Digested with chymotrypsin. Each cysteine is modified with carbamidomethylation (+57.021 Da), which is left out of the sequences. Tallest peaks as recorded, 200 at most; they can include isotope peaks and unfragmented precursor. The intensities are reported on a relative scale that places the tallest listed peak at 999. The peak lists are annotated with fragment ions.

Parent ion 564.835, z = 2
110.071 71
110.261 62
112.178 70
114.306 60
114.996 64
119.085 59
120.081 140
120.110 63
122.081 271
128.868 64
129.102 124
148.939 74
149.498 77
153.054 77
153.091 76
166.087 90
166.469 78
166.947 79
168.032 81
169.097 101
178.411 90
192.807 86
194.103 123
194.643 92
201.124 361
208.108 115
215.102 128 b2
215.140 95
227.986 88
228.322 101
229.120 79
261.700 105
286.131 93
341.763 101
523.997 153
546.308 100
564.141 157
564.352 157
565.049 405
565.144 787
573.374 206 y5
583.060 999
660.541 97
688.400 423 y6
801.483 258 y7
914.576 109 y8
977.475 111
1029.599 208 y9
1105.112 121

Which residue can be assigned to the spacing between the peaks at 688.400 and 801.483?
The separation is 113.083, consistent with leucine or isoleucine (L/I) at residue mass 113.084.

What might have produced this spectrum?
VDILDTIARL
ID confidence: 0.99
Lower-ranked matches: none found

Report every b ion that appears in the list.
b2.

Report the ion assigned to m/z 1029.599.
That peak, m/z 1029.599, is y9: the last 9 residues (DILDTIARL), charge 1+.